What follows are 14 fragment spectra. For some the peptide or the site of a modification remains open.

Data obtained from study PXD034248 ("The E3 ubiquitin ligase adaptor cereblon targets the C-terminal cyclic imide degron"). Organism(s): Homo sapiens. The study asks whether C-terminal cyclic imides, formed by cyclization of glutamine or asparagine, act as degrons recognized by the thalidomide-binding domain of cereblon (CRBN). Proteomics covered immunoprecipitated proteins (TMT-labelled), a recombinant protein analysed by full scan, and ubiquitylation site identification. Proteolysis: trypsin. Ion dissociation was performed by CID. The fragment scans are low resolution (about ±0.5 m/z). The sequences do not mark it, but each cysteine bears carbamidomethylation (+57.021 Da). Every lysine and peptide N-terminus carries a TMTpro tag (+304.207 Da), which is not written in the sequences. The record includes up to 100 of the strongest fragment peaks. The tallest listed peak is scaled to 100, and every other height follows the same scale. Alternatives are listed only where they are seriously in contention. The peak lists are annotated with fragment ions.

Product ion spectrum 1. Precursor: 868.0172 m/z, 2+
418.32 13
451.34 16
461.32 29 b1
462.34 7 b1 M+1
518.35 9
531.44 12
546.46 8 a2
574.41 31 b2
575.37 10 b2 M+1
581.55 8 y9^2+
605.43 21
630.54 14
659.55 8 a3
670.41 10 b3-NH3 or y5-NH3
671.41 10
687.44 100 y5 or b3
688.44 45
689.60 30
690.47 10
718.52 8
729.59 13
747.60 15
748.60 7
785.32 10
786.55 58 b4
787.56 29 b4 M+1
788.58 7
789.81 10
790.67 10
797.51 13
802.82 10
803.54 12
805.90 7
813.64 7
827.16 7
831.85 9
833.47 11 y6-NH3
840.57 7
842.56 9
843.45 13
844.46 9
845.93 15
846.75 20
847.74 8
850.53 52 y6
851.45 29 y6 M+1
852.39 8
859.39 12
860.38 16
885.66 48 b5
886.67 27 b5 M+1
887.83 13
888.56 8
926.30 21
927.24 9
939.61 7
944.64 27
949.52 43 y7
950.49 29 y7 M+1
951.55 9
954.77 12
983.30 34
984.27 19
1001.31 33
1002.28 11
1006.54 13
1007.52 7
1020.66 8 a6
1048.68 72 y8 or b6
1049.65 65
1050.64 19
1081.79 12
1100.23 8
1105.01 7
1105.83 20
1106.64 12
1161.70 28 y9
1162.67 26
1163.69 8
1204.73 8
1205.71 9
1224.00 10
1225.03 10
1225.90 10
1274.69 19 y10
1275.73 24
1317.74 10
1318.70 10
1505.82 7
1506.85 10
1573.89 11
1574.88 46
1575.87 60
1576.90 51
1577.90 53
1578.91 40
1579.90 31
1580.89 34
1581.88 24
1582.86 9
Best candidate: RLLVVYPWTQR, fairly confident, 95%
Modified residues: only the fixed ones
Calculated monoisotopic mass: 1734.0265 Da
Termini: one end was not made by the enzyme
Order taken from the database: L3-V4, Y6-R11

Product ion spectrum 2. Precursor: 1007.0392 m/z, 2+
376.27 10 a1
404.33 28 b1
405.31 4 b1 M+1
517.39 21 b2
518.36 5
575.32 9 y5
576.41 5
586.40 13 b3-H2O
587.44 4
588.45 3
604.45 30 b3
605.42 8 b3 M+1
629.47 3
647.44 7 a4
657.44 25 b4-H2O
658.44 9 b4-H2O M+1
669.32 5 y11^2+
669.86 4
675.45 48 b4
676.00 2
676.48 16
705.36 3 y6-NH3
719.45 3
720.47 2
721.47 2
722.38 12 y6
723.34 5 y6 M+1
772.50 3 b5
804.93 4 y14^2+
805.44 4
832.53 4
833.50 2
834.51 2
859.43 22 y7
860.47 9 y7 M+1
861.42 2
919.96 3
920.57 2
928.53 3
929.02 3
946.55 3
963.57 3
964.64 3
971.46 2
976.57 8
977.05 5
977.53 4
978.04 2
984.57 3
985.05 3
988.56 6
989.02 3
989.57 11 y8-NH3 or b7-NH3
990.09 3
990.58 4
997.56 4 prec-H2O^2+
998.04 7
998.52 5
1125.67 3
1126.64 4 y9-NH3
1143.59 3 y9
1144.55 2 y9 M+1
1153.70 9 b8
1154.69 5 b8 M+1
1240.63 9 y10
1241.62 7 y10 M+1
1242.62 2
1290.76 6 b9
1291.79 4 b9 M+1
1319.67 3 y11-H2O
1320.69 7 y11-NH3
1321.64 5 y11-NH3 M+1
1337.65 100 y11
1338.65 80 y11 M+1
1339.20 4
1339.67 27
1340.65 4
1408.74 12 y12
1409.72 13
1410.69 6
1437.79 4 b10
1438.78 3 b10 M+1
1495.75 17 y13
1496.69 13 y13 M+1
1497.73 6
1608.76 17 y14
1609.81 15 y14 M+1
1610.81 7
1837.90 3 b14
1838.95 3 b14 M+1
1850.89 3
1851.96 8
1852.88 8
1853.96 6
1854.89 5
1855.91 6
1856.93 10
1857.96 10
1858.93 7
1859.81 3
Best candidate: VLSAPPHFHFGQTNR with an M+1 precursor, fairly confident, 95%
Modified residues: only the fixed ones
Calculated monoisotopic mass: 2011.0713 Da
Order taken from the database: H7-F8, G11-N14

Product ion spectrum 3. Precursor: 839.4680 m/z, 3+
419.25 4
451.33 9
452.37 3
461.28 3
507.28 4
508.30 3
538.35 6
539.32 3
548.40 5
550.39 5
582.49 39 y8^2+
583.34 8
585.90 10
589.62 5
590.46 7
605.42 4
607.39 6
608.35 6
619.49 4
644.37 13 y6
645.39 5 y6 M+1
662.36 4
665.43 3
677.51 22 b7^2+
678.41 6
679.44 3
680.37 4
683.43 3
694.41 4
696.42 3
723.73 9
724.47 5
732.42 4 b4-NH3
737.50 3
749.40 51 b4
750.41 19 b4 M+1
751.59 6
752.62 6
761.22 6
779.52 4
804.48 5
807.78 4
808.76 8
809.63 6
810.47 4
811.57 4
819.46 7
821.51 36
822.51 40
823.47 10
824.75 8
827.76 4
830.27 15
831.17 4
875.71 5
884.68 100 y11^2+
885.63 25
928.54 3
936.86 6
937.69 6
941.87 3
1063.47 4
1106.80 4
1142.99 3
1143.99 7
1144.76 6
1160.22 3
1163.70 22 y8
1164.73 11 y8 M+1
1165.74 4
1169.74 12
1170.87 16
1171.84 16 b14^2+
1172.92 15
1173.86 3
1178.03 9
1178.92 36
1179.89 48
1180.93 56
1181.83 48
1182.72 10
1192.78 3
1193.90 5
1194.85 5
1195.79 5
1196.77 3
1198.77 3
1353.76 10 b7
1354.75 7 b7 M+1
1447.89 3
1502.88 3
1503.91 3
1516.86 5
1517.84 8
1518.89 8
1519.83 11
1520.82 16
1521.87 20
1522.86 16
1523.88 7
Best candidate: SNQN(+0.98)GKDSKPSSTPR, fairly confident, 90%; alternatively SN(+0.98)QNGKDSKPSSTPR, doubtful, 5%
The site of the modification is ambiguous.
Modified residues: deamidation on N4
Calculated monoisotopic mass: 2515.3812 Da
Order taken from the database: S1-N4, G5-D7, S8-K9, P10-P14

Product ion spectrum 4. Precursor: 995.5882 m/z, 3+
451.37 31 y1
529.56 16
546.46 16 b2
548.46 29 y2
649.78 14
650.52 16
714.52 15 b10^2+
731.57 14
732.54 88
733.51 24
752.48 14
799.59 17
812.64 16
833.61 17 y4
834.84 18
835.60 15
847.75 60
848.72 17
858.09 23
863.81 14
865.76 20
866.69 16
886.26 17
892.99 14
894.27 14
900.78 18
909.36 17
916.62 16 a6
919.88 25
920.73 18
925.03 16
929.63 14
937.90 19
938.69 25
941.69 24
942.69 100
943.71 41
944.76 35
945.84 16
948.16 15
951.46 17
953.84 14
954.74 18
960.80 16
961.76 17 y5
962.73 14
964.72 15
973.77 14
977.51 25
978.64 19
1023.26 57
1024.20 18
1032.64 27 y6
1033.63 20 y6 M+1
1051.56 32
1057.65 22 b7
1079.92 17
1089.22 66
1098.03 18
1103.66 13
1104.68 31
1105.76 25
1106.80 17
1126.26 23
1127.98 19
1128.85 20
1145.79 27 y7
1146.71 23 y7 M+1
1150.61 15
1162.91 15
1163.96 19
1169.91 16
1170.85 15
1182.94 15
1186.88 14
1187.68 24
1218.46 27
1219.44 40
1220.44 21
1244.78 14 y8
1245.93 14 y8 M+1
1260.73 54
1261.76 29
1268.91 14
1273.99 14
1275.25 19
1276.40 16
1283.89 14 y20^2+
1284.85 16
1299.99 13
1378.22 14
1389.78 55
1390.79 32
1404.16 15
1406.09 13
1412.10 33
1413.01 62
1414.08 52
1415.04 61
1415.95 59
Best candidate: LQLNGNLQLELAQVLAQERPK with an M+1 precursor, doubtful, 25%; alternatively LQLNGNLQ(+0.98)LELAQVLAQERPK, doubtful, 20%; alternatively LQLNGNLQLELAQ(+0.98)VLAQERPK, doubtful, 20%; alternatively LQLNGNLQLELAQVLAQ(+0.98)ERPK, doubtful, 15%

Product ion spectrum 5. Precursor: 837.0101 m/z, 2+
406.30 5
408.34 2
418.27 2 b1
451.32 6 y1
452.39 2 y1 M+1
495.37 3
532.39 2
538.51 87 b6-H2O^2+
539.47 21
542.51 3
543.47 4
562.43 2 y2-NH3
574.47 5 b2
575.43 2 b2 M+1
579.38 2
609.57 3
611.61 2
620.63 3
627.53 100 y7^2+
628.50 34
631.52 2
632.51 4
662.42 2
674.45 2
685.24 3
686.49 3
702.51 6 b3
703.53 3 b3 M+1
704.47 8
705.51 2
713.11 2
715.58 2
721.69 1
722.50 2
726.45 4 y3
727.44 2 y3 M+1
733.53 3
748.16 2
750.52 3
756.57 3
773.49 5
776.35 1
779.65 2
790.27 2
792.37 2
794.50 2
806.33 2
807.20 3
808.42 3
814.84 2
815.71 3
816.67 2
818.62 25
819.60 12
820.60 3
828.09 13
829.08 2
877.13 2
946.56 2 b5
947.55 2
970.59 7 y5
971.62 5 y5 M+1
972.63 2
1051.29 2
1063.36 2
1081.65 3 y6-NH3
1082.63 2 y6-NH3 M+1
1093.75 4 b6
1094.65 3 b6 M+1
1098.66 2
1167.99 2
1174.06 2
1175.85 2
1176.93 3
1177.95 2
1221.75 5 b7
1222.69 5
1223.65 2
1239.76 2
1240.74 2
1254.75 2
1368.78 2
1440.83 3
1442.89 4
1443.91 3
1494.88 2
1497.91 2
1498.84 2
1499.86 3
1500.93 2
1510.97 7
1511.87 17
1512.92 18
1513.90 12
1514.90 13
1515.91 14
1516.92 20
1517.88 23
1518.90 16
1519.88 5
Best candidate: LRQPFFQK with an M+1 precursor, fairly confident, 95%
Modified residues: only the fixed ones
Calculated monoisotopic mass: 1671.0117 Da
Order taken from the database: P4-F5

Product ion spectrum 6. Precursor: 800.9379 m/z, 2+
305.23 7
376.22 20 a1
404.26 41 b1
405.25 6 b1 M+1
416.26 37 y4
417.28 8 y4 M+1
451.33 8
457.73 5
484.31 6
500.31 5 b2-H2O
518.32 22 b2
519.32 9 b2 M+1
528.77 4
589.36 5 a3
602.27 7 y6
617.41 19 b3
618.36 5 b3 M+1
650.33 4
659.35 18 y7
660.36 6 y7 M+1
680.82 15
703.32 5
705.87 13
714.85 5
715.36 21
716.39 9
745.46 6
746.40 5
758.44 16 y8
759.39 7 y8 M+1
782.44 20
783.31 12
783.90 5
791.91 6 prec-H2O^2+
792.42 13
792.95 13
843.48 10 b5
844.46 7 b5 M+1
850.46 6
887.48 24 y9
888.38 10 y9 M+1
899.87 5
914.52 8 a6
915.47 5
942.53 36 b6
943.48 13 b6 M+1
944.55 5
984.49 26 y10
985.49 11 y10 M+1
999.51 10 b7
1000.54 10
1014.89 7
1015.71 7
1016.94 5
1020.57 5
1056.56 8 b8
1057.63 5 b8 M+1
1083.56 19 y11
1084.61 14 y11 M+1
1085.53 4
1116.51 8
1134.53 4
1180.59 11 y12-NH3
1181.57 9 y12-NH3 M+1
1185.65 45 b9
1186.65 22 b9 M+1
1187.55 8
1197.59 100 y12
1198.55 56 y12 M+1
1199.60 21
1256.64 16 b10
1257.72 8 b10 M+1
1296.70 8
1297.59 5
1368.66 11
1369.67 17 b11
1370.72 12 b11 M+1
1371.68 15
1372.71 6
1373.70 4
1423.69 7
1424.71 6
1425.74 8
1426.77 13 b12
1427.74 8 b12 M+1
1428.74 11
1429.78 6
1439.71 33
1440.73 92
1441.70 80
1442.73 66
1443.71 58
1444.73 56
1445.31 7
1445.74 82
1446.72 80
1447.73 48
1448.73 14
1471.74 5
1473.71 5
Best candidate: VNVD(-18.01)EVGGEALGR, fairly confident, 85%
Modified residues: dehydration on D4
Calculated monoisotopic mass: 1599.8541 Da
Order taken from the database: none

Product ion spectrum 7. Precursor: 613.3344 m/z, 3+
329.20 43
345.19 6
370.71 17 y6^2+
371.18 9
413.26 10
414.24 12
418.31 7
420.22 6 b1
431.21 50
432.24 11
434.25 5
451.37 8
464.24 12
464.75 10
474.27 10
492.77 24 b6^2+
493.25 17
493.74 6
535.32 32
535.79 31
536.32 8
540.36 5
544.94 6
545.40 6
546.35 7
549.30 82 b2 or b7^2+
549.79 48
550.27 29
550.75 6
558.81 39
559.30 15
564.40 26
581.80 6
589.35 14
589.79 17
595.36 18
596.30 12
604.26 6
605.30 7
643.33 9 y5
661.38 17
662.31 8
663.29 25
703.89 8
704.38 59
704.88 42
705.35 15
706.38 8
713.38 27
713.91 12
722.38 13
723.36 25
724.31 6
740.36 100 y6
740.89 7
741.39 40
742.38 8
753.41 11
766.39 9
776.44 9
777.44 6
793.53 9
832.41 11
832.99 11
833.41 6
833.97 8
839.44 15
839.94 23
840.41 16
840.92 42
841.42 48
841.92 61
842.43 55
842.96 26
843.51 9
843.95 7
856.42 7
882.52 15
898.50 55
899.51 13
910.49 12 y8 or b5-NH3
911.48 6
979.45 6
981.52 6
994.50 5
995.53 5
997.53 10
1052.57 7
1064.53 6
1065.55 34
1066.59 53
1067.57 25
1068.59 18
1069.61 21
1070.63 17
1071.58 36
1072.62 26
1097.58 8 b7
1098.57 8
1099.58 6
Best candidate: DETNYGIPQRALR with an M+1 precursor, tentative, 40%

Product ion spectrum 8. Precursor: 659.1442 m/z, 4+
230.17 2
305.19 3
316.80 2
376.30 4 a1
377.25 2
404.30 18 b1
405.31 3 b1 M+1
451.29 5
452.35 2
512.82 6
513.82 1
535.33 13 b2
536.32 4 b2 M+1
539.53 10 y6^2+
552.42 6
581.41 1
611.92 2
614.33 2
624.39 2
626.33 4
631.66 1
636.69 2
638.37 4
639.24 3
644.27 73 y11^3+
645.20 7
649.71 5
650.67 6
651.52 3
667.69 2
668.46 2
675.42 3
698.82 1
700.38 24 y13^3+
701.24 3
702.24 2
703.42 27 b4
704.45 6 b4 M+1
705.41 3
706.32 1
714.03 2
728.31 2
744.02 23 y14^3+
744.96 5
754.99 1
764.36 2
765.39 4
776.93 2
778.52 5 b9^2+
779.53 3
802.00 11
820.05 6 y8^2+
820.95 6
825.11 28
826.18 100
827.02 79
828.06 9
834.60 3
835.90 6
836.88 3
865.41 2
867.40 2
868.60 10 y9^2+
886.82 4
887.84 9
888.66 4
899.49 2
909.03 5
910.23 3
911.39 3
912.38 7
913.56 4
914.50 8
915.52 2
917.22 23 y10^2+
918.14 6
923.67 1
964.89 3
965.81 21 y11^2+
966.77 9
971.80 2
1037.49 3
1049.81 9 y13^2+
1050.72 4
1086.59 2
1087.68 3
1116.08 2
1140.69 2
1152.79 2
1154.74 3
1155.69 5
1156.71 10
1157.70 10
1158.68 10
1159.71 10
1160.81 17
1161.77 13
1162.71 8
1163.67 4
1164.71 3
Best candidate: VMPAPPPKENAWVKR with an M+1 precursor, confident, 98%
Modified residues: only the fixed ones
Calculated monoisotopic mass: 2631.5505 Da
Order taken from the database: P3-A4, K8-E9, N10-R15

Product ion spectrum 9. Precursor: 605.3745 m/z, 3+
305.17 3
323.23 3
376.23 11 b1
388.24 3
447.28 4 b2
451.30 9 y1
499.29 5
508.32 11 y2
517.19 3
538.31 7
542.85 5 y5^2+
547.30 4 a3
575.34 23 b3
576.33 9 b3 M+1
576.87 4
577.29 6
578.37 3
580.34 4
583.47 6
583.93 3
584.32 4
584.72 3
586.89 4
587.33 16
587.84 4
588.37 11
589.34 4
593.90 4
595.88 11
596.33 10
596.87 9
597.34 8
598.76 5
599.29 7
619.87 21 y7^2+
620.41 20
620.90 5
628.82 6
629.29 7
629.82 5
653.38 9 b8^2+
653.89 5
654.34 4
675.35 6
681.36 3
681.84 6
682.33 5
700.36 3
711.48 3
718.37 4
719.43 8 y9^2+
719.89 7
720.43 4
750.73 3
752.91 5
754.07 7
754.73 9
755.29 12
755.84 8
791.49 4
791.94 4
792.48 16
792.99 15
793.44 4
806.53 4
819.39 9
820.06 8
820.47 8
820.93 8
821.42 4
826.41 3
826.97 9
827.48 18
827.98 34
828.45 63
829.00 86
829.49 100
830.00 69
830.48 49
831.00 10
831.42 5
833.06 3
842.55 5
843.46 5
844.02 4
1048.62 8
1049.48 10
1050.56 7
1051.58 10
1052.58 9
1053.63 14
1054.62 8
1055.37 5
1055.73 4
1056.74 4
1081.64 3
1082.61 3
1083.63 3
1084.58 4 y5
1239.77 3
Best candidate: AAQPGSGKGK with an M+1 precursor, leaning, 80%

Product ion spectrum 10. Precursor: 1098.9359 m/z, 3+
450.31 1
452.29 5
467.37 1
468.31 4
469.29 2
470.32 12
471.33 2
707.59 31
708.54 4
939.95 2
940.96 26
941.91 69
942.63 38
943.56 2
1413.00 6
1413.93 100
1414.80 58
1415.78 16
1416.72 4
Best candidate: no confident match

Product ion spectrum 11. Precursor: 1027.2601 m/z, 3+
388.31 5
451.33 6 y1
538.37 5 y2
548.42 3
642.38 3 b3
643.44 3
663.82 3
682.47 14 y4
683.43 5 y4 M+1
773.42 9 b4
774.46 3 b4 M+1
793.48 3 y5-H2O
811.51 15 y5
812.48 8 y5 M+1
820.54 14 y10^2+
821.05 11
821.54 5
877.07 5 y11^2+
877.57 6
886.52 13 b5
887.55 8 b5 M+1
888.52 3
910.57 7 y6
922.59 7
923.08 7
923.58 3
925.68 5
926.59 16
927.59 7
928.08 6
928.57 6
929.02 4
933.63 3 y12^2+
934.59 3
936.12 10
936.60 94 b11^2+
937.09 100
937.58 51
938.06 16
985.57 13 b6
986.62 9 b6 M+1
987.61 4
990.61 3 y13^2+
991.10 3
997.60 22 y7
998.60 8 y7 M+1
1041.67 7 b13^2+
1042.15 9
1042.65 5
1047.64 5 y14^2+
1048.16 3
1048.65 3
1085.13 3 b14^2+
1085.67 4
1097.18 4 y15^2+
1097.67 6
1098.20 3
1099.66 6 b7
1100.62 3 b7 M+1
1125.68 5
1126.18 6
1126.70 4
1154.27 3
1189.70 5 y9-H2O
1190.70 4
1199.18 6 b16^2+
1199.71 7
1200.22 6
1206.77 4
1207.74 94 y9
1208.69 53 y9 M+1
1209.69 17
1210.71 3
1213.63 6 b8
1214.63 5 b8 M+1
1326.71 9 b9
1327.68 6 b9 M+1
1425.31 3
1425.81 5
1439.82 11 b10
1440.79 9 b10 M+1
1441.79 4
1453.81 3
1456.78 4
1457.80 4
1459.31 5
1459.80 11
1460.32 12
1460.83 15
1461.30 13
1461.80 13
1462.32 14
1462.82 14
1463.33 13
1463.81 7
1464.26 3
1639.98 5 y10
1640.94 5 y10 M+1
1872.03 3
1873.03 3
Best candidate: SYSMIVNNLLKPISVEGSSK with an M+1 precursor, leaning, 75%; alternatively SYSMIVNN(+0.98)LLKPISVEGSSK, doubtful, 5%
Either deamidation, or the instrument picked a heavier isotope.

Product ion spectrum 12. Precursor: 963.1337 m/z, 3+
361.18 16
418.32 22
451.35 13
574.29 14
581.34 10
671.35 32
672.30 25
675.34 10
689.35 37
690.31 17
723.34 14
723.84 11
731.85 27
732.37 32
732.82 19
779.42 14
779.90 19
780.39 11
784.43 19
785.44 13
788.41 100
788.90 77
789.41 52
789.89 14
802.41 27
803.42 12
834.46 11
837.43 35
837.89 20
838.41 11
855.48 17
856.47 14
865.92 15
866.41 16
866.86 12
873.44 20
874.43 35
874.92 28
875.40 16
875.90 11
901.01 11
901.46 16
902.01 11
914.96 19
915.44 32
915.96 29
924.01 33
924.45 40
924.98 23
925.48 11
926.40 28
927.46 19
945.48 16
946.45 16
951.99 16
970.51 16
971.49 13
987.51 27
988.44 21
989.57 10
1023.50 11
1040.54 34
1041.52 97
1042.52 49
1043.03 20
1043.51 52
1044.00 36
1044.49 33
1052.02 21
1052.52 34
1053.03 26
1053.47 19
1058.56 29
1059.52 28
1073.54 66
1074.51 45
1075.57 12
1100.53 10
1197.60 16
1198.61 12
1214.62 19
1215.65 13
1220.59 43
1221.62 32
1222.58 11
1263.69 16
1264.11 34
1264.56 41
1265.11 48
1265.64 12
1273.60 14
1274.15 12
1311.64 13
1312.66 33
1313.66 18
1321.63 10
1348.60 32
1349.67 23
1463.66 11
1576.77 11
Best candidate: unknown

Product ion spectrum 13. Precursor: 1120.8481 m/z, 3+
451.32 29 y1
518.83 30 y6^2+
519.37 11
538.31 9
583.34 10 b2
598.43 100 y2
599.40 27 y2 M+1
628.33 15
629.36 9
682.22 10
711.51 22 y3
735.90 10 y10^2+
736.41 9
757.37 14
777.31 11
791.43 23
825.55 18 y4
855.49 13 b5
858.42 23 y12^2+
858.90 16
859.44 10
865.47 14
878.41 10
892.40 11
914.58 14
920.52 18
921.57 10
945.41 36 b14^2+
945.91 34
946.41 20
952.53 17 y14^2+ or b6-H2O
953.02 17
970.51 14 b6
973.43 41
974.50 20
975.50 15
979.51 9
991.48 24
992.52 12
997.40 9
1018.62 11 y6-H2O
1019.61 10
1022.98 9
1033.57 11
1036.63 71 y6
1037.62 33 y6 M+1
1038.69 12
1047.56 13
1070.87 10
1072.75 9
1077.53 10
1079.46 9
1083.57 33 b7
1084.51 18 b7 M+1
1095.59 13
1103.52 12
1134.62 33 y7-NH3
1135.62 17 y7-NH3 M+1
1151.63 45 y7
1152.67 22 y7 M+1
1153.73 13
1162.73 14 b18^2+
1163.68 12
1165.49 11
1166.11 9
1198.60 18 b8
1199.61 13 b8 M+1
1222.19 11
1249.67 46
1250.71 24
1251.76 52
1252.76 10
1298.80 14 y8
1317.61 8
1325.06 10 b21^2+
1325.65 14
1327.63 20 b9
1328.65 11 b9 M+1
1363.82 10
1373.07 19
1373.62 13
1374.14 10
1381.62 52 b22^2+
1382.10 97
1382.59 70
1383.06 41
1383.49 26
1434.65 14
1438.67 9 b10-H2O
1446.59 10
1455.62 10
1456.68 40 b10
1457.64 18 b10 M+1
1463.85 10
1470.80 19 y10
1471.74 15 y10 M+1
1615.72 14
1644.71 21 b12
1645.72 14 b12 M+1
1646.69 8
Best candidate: YDSGQDLDEEGMNMGDFDPNNIFK with an M+1 precursor, tentative, 45%; alternatively YDSGQDLDEEGMN(+0.98)MGDFDPNNIFK, doubtful, 35%

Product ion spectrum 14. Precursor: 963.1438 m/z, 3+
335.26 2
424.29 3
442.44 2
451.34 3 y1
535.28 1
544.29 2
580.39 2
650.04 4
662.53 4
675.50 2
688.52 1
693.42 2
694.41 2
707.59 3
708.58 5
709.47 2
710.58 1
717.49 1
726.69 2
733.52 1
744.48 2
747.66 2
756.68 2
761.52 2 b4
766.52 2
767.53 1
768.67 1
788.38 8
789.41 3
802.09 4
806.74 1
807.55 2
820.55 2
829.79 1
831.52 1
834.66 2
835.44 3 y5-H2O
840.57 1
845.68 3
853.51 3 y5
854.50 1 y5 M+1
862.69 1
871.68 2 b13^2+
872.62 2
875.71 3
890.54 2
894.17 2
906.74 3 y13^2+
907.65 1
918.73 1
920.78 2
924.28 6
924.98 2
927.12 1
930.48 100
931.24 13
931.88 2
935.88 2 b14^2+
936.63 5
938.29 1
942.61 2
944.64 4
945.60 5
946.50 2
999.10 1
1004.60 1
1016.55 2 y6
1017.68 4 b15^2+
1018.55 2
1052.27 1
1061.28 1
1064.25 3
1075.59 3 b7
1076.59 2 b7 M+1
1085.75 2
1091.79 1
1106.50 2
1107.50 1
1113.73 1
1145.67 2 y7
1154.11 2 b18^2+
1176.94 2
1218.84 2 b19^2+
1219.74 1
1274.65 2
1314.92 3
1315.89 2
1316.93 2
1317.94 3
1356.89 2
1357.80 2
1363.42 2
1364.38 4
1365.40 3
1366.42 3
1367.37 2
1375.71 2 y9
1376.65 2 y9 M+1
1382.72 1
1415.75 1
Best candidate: DDIIENAPTTHTEEYSGEEK with an M+1 precursor, fairly confident, 90%
Modified residues: only the fixed ones
Calculated monoisotopic mass: 2885.4064 Da
Order taken from the database: D1-I4, E5-A7, P8-H11, T12-E13, S16-E18